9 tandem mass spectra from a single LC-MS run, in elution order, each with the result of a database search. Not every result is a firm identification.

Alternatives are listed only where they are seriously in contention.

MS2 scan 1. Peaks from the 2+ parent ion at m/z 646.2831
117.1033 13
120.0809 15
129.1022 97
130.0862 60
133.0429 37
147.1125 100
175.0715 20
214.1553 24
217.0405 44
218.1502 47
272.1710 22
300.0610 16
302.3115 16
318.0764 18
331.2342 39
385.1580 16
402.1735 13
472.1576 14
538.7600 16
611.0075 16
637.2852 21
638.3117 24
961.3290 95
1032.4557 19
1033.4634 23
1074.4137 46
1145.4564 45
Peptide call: unknown

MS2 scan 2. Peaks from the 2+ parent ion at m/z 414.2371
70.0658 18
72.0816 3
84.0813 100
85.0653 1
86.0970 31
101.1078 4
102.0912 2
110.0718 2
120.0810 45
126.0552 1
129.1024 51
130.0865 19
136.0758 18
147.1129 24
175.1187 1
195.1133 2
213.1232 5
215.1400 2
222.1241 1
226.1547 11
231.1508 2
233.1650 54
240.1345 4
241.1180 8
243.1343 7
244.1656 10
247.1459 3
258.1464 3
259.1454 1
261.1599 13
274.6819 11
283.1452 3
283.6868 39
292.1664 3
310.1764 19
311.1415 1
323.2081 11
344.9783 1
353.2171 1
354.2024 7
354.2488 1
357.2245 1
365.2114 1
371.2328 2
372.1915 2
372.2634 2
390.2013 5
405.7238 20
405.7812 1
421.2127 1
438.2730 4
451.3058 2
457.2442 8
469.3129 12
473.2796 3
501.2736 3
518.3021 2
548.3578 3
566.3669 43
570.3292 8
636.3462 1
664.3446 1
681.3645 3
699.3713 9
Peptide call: ISGLFYK
Probability: 0.90
Runners-up: none
Intensity explained: 54%
Peaks accounted for:
- y_1 +K, 147.1129
- y_2 +Y, 310.1764
- y_3 +F, 457.2442
- y_4 +L, 570.3292
- b_3 +ISG, 258.1464
- b_4 +L, 371.2328
- b_5 +F, 518.3021
- b_6 +Y, 681.3645
- y_1-H2O, 129.1024
- y_1-NH3, 130.0865
- y_2-H2O, 292.1664
- b_3-H2O, 240.1345
- b_4-H2O, 353.2171
- precursor-NH3++, 405.7238
- Imm-K-NH3, 84.0813
- Imm-L/I, 86.0970
- Imm-K, 101.1078
- Imm-F, 120.0810
- Imm-Y, 136.0758

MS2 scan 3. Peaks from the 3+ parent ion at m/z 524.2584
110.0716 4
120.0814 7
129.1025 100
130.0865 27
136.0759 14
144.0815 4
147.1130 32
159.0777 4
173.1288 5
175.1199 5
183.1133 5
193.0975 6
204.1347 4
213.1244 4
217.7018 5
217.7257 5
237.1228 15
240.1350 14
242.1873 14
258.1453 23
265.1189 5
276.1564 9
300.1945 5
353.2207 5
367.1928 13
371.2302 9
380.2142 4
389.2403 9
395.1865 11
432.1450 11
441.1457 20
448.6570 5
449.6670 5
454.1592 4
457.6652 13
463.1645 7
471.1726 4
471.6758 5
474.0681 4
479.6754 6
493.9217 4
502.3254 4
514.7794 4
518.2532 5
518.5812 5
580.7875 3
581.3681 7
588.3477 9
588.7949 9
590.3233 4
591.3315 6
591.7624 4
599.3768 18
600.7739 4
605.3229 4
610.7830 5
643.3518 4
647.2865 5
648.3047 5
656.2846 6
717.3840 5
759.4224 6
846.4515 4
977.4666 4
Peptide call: LKEC[+57.0215]C[+57.0215]EKPLLEK + an aluminium ion in place of three protons (+23.958 Da) (site open)
Probability: 0.90
Runners-up: none
Peaks accounted for:
- y_1 +K, 147.1130
- y_2 +E, 276.1564
- y_3 +L, 389.2403
- y_4 +L, 502.3254
- y_5 +P, 599.3768
- y_5++, 300.1945
- y_9++, 588.7949
- b_2 +LK, 242.1873
- b_3 +E[+23.9581], 395.1865
- b_9++, 591.7624
- b_10++ +L, 648.3047
- y_1-H2O, 129.1025
- y_1-NH3, 130.0865
- y_2-H2O, 258.1453
- y_3-H2O, 371.2302
- y_5-H2O, 581.3681
- y_10-H2O++, 656.2846
- a_3, 367.1928
- precursor-H2O+++, 518.2532
- precursor-NH3+++, 518.5812
- internal E[+23.9581]C[+57.0215]C[+57.0215], 474.0681

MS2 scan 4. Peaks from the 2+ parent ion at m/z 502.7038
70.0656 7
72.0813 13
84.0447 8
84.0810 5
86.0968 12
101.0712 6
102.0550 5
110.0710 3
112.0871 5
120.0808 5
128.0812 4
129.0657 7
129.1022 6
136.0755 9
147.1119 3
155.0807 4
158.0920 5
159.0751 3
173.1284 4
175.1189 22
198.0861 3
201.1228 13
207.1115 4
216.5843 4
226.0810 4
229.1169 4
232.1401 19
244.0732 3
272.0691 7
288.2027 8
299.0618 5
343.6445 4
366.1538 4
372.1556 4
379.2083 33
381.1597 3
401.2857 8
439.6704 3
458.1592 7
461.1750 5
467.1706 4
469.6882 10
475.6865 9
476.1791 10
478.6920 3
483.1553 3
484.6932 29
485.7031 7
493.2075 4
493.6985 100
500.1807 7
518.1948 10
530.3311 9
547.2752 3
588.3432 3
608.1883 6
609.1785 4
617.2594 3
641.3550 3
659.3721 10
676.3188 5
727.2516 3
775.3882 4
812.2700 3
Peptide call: QDGSVDFGR with an aluminium ion in place of three protons (+23.958 Da) (unlocalised)
Probability: 0.90
Runners-up: none
Peaks accounted for:
- y_1 +R, 175.1189
- y_2 +G, 232.1401
- y_3 +F, 379.2083
- y_4 +D[+23.9581], 518.1948
- y_5 +V, 617.2594
- y_7++ +GS, 381.1597
- y_1-NH3, 158.0920
- y_4-H2O, 500.1807
- y_6-H2O++, 343.6445
- y_7-H2O++, 372.1556
- b_2-H2O, 226.0810
- b_6-H2O, 608.1883
- b_6-NH3, 609.1785
- b_8-H2O, 812.2700
- a_1, 101.0712
- precursor-H2O++, 493.6985
- Imm-V, 72.0813
- Imm-Q-NH3, 84.0447
- Imm-R-NH3, 112.0871
- Imm-F, 120.0808

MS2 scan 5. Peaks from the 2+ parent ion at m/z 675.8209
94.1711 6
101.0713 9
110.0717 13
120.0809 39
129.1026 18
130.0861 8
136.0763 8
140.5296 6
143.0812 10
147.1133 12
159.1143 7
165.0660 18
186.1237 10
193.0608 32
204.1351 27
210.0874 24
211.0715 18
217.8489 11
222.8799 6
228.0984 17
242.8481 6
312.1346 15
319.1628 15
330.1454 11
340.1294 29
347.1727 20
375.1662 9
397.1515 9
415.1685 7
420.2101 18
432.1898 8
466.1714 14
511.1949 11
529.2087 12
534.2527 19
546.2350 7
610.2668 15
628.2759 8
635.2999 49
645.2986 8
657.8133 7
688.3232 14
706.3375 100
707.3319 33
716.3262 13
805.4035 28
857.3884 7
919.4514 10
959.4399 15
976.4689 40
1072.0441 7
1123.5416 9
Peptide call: [+42.0106]-QGFGNVATNTDGK
Probability: 0.70
Runners-up: none
Peaks accounted for:
- y_1 +K, 147.1133
- y_2 +G, 204.1351
- y_3 +D, 319.1628
- y_4 +T, 420.2101
- y_5 +N, 534.2527
- y_6 +T, 635.2999
- y_7 +A, 706.3375
- y_8 +V, 805.4035
- y_9 +N, 919.4514
- y_10 +G, 976.4689
- y_11 +F, 1123.5416
- b_2 +[+42.0106]-QG, 228.0984
- b_3 +F, 375.1662
- b_4 +G, 432.1898
- b_5 +N, 546.2350
- b_6 +V, 645.2986
- y_1-H2O, 129.1026
- y_1-NH3, 130.0861
- y_2-H2O, 186.1237
- y_7-H2O, 688.3232
- y_10-NH3, 959.4399
- b_2-H2O, 210.0874
- b_2-NH3, 211.0715
- b_5-NH3, 529.2087
- b_6-NH3, 628.2759
- a_1, 143.0812
- a_3, 347.1727
- Imm-Q, 101.0713
- Imm-F, 120.0809

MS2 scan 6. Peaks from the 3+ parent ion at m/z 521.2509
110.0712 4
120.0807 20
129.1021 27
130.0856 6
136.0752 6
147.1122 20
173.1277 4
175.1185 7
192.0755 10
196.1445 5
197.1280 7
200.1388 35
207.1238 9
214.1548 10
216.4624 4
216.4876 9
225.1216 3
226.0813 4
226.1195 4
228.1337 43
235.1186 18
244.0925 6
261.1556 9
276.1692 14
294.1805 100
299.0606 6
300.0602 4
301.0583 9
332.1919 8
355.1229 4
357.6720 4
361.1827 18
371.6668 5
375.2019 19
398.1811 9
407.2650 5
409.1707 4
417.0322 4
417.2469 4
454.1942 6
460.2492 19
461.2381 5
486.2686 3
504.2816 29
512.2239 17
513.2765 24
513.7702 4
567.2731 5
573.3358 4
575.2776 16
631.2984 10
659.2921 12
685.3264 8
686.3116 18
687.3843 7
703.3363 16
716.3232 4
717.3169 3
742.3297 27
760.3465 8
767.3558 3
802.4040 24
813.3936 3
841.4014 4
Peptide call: [+26.0157]-AHYGGFTVQNEANK
Probability: 0.85
Runners-up: none
Intensity explained: 40%
Peaks accounted for:
- y_1 +K, 147.1122
- y_2 +N, 261.1556
- y_3 +A, 332.1919
- y_4 +E, 461.2381
- y_5 +N, 575.2776
- y_6 +Q, 703.3363
- y_7 +V, 802.4040
- b_2 +[+26.0157]-AH, 235.1186
- b_3 +Y, 398.1811
- b_5 +GG, 512.2239
- b_6 +F, 659.2921
- b_7 +T, 760.3465
- y_1-H2O, 129.1021
- y_1-NH3, 130.0856
- y_6-H2O, 685.3264
- y_6-NH3, 686.3116
- b_7-H2O, 742.3297
- b_7-H2O++, 371.6668
- b_8-H2O, 841.4014
- a_2, 207.1238
- a_6, 631.2984
- Imm-H, 110.0712
- Imm-F, 120.0807
- Imm-Y, 136.0752

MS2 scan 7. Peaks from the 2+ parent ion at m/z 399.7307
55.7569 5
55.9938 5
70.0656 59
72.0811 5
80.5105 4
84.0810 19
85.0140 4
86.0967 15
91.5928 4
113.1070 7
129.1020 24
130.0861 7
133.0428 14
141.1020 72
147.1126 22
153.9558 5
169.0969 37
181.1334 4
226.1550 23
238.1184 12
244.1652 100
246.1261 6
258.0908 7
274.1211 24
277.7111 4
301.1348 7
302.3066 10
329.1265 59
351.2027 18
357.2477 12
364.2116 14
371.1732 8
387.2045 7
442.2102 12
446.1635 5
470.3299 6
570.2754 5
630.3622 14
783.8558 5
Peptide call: [+26.0157]-AAC[+57.0215]LLPK
Probability: 0.90
Runners-up: none
Intensity explained: 83%
Peaks accounted for:
- y_1 +K, 147.1126
- y_2 +P, 244.1652
- y_3 +L, 357.2477
- y_4 +L, 470.3299
- y_5 +C[+57.0215], 630.3622
- y_6++ +A, 351.2027
- b_2 +[+26.0157]-AA, 169.0969
- b_3 +C[+57.0215], 329.1265
- b_4 +L, 442.2102
- y_1-H2O, 129.1020
- y_1-NH3, 130.0861
- y_2-H2O, 226.1550
- a_2, 141.1020
- a_3, 301.1348
- internal C[+57.0215]L-CO, 246.1261
- internal C[+57.0215]L, 274.1211
- internal C[+57.0215]LL, 387.2045
- Imm-P, 70.0656
- Imm-K-NH3, 84.0810
- Imm-L/I, 86.0967
- Imm-C(cam), 133.0428

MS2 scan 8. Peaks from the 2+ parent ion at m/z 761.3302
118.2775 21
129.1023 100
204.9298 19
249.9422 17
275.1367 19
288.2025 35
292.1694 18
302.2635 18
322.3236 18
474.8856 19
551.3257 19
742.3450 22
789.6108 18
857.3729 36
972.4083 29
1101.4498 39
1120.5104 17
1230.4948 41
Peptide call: YKEEN[+0.9840]DDFASFR
Probability: 0.90
Runners-up: none
Intensity explained: 40%
Peaks accounted for:
- y_6, 742.3450
- y_7 +D, 857.3729
- y_8 +N[+0.9840], 972.4083
- y_9 +E, 1101.4498
- y_10 +E, 1230.4948
- b_2 +YK, 292.1694
- b_2-NH3, 275.1367

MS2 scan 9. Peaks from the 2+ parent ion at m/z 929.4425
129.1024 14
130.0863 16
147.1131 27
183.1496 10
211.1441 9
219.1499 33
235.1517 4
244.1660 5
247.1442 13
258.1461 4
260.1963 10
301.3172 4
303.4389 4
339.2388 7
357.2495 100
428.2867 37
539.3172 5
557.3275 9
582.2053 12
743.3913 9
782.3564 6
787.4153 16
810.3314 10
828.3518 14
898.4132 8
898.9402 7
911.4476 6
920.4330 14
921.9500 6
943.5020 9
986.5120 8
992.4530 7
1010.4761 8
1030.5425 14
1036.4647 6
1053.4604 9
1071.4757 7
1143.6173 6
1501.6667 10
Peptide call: VFSNGADLSGVTEEAPLK plus an aluminium ion in place of three protons (+23.958 Da), site not determined
Probability: 0.90
Runners-up: none
Peaks accounted for:
- y_1 +K, 147.1131
- y_2 +L, 260.1963
- y_3 +P, 357.2495
- y_4 +A, 428.2867
- y_5 +E, 557.3275
- y_7 +TE, 787.4153
- y_9 +GV, 943.5020
- y_10 +S, 1030.5425
- y_11 +L, 1143.6173
- b_2 +VF, 247.1442
- b_8, 828.3518
- b_11 +SGV, 1071.4757
- b_15, 1501.6667
- y_1-H2O, 129.1024
- y_1-NH3, 130.0863
- y_3-H2O, 339.2388
- y_5-H2O, 539.3172
- b_8-H2O, 810.3314
- b_11-H2O, 1053.4604
- a_2, 219.1499
- precursor-H2O++, 920.4330
- internal PL-CO, 183.1496
- internal PL, 211.1441
- internal LSG, 258.1461

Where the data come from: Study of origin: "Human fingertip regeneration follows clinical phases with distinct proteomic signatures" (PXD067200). Source species: Homo sapiens. Human fingertip amputations were treated with a silicone finger cap with a reservoir from which wound fluid was collected at regular intervals during regeneration. Wound fluid proteomes were profiled by gel-based LC-MS/MS to characterize four clinically defined regeneration phases (coagulation, hypergranulation, proliferation, epithelialization). Each wound fluid sample was separated on a gel and cut into several regions that were measured separately. Wound fluid proteins separated by gel; gel regions excised, reduced, alkylated, in-gel trypsin digested; retention time peptide standards spiked; nano-LC with trap column, 90 min gradient; Q Exactive HF data-dependent acquisition, label-free. The sample: material: wound fluid; clinical group: fingertip amputation wound; treatment: silicone finger cap. Proteolytic enzyme: trypsin. Spectra from Q Exactive HF.